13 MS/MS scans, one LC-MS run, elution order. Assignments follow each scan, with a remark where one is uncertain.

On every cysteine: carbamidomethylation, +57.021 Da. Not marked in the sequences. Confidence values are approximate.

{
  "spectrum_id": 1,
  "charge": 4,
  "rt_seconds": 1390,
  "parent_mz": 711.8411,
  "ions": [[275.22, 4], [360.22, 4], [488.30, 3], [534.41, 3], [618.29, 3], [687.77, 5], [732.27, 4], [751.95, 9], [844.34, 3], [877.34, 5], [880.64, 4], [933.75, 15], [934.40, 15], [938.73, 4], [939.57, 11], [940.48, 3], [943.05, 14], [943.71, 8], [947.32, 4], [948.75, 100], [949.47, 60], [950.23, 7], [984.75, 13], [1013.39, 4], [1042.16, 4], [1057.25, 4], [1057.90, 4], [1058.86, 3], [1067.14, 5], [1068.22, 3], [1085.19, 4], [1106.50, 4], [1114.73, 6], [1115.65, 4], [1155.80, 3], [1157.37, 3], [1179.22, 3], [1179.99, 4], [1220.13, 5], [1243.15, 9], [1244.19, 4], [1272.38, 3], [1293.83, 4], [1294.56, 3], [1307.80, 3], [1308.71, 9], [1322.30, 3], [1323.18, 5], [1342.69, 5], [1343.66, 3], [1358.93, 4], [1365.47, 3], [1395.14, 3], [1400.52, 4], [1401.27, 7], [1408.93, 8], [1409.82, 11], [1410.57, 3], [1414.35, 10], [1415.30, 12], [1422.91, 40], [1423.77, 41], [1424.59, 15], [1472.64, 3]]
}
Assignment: no confident match
Precursor neutral mass: 2843.335 Da

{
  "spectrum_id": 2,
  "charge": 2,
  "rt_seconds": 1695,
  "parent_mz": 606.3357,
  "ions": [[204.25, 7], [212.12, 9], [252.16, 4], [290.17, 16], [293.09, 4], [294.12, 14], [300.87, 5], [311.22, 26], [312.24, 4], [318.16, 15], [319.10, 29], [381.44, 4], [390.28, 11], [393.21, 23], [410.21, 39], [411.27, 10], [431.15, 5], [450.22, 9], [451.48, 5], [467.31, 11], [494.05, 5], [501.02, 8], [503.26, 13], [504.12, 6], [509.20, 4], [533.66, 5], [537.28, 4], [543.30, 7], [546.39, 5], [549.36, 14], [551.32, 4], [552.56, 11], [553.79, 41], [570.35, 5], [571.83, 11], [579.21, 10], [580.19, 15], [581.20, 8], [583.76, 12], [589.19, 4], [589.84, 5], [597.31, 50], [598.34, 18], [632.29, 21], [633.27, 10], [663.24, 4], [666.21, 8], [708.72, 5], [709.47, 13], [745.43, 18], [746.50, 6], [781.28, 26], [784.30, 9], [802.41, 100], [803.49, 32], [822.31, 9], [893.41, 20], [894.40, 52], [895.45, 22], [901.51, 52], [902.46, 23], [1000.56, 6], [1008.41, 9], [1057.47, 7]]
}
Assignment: no peptide assigned
Precursor neutral mass: 1210.657 Da

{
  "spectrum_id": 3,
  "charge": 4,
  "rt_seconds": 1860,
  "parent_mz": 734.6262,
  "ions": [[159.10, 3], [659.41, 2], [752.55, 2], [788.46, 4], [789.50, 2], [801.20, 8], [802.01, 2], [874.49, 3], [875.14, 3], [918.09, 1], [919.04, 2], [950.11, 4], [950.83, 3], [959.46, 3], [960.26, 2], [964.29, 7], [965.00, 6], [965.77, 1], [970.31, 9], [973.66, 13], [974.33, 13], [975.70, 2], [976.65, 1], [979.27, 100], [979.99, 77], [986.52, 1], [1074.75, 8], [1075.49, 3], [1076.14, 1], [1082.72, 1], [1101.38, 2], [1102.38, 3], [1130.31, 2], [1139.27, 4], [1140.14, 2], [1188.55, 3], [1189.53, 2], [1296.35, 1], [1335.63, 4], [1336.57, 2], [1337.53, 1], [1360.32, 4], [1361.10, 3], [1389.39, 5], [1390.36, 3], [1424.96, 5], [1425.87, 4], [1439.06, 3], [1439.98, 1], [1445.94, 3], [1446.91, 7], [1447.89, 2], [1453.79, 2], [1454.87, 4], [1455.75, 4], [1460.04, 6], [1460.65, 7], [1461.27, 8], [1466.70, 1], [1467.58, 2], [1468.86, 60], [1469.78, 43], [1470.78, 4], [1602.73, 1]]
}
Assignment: no peptide assigned
Precursor neutral mass: 2934.476 Da

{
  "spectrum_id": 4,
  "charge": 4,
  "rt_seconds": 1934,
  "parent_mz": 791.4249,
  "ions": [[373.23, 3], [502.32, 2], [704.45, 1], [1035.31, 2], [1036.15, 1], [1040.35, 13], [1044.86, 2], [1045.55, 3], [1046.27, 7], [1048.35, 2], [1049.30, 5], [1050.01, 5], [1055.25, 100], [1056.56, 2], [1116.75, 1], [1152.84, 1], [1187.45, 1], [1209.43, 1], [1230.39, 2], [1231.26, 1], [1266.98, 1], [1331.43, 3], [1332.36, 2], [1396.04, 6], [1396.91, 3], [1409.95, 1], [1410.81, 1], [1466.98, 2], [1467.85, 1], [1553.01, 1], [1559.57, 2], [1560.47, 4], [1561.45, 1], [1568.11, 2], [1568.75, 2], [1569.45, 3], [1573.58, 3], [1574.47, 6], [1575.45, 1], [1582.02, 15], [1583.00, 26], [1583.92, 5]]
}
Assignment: no reliable match
Precursor neutral mass: 3161.670 Da

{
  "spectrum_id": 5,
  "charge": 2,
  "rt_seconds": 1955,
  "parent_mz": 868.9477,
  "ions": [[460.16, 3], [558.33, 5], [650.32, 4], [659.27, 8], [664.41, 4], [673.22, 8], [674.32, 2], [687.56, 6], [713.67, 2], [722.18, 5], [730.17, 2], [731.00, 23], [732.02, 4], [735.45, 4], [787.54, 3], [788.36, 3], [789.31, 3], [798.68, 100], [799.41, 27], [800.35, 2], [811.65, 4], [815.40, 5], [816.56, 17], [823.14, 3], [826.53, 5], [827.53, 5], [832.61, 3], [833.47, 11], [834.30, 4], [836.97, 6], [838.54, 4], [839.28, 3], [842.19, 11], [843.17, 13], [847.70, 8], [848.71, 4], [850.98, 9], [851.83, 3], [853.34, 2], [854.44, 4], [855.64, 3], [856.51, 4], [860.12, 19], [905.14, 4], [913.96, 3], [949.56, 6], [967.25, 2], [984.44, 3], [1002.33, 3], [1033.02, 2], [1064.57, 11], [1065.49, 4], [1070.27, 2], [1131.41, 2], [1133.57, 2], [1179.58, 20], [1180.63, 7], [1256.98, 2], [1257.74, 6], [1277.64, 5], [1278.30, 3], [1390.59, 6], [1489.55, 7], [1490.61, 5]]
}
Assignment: no reliable match
Precursor neutral mass: 1735.881 Da

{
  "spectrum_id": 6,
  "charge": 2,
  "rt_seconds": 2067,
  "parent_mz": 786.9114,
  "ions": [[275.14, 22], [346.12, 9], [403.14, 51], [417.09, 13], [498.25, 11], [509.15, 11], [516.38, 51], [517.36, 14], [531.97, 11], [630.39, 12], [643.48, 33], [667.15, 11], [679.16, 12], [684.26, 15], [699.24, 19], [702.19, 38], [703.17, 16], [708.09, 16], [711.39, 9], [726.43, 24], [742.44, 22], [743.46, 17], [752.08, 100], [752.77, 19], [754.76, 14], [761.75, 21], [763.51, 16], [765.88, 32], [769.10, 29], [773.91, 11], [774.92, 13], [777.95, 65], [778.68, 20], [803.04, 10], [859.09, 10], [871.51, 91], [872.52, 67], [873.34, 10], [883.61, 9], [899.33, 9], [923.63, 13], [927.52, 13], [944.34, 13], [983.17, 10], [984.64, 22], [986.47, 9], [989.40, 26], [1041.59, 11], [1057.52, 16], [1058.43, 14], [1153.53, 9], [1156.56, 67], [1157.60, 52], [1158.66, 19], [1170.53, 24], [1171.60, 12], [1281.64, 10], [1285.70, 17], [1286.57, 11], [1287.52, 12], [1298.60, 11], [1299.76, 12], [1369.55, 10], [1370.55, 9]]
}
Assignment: no reliable match
Precursor neutral mass: 1571.808 Da

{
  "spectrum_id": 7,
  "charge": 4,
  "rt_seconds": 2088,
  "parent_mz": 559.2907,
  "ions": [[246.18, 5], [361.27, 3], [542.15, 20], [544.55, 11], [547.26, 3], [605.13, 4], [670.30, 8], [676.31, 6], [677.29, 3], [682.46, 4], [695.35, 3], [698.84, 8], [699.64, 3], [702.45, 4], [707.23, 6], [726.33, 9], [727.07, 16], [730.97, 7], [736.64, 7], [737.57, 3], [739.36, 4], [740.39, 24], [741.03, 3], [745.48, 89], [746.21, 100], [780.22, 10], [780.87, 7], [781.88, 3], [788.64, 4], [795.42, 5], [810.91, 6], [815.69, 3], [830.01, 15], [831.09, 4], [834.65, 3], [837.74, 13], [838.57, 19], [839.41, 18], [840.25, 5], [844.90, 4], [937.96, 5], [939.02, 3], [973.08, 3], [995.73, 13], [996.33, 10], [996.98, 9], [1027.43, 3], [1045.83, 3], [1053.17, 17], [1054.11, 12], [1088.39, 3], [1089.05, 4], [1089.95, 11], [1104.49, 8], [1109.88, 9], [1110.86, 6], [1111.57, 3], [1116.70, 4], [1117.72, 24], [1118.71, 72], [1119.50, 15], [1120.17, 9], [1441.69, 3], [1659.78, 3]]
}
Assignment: no reliable match
Precursor neutral mass: 2233.134 Da

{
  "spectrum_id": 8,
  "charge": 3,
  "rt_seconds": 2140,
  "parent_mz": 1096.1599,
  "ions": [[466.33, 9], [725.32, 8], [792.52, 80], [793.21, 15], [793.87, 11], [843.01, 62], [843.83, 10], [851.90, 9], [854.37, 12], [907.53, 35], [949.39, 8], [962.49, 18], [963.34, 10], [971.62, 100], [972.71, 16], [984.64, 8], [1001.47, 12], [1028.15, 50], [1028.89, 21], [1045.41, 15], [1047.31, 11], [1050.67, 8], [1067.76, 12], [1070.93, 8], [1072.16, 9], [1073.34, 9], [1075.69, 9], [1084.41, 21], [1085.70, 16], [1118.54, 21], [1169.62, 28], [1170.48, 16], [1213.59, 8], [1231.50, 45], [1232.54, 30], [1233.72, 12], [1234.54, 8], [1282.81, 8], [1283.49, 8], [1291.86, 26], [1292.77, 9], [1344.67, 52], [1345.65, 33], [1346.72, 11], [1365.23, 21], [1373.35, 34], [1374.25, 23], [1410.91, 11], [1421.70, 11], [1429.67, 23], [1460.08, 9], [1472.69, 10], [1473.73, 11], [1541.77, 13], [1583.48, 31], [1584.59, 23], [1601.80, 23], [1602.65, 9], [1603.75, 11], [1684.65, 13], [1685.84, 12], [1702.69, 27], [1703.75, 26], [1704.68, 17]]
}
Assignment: no peptide assigned
Precursor neutral mass: 3285.458 Da

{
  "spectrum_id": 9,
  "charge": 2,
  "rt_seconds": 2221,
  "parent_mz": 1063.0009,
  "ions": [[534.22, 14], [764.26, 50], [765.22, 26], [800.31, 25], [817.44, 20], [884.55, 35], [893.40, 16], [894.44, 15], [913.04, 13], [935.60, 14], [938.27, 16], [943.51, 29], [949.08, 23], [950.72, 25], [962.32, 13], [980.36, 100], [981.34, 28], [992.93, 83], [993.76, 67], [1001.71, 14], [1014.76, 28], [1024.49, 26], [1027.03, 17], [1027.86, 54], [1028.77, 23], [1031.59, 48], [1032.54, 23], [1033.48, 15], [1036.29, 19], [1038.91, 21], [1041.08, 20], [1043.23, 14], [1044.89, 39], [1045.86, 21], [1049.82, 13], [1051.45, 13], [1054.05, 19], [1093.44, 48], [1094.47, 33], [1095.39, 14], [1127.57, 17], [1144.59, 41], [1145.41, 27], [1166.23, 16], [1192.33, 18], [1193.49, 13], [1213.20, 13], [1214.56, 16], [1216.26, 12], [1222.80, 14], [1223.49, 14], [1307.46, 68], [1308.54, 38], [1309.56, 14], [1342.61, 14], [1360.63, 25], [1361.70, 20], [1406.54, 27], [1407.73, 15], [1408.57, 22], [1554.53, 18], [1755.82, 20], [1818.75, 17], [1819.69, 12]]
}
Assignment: none found
Precursor neutral mass: 2123.987 Da

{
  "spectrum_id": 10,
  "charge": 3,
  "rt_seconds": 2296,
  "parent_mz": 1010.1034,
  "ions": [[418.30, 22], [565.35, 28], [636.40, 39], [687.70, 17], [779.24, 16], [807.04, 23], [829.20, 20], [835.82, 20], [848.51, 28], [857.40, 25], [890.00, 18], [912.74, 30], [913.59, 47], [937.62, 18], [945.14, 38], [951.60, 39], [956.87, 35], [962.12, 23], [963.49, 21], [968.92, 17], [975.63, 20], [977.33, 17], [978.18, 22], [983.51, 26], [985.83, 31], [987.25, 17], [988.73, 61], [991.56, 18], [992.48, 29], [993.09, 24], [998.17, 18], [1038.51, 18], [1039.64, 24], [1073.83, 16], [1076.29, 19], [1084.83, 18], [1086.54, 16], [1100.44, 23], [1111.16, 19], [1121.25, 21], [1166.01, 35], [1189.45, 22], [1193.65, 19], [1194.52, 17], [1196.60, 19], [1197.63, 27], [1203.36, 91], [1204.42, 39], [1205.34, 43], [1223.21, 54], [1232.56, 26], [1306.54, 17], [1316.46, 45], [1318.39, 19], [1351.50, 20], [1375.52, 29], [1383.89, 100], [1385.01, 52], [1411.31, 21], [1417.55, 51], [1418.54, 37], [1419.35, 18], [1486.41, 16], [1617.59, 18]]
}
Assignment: none found
Precursor neutral mass: 3027.288 Da

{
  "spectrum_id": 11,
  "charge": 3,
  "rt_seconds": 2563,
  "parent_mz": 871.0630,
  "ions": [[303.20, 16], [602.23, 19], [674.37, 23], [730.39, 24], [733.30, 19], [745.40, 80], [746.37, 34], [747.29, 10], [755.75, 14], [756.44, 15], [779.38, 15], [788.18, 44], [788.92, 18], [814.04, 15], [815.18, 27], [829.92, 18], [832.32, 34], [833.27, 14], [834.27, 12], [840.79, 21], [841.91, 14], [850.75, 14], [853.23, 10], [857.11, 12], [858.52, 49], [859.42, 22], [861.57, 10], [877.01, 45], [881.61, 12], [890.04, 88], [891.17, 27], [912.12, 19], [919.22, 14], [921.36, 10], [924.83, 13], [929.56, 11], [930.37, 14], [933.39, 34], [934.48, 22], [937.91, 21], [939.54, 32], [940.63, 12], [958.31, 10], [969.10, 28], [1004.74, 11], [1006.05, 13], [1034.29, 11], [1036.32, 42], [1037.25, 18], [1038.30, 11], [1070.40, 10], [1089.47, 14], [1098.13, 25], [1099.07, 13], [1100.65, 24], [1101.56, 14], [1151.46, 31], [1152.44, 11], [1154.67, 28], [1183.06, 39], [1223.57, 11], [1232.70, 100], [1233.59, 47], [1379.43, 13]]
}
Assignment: no peptide assigned
Precursor neutral mass: 2610.167 Da

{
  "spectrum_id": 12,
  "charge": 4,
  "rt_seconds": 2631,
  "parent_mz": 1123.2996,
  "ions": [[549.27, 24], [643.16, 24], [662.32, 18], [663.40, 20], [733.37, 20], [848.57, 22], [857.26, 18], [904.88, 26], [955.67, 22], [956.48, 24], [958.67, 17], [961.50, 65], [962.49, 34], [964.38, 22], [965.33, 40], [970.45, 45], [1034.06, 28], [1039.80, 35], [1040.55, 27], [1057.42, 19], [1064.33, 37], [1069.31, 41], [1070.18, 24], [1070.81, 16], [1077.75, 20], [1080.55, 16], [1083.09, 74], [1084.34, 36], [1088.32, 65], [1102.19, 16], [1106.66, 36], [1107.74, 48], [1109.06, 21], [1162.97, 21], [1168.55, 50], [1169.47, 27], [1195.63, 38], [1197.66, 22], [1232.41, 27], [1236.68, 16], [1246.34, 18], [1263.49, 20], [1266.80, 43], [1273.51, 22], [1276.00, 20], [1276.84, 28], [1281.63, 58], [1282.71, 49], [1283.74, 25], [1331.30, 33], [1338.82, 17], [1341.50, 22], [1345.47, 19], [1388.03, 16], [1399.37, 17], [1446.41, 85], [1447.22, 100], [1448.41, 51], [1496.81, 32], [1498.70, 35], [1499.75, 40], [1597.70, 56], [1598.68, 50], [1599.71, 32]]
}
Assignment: unidentified
Precursor neutral mass: 4489.169 Da

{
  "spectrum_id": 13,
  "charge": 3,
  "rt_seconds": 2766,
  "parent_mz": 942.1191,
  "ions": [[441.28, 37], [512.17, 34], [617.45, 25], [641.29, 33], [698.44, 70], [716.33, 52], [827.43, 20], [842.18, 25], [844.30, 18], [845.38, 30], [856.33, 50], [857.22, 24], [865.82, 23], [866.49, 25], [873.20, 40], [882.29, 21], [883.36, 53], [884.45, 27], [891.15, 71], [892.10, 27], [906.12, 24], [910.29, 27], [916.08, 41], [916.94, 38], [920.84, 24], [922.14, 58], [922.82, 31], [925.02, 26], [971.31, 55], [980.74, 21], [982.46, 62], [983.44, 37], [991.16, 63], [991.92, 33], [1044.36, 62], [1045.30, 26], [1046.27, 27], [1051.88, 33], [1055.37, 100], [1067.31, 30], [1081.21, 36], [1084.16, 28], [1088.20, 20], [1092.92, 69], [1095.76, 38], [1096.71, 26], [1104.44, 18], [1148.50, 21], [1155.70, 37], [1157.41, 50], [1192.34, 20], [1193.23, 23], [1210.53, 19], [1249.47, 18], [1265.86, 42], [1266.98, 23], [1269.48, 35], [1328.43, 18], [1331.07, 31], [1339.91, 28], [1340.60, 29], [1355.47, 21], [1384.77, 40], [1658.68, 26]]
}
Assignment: unassigned
Precursor neutral mass: 2823.335 Da

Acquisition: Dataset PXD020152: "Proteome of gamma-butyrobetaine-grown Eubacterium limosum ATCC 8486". Biological source: Eubacterium limosum. Sample details: strain: ATCC 8486; genome: CP019962.1; material: cells; treatment: gamma-butyrobetaine as growth substrate; dose: 50 mM; medium: defined anaerobic low salt medium. Proteins were proteolysed with trypsin. For these measurements the instrument was Orbitrap Fusion. The fragment scans are low resolution (about ±0.5 m/z).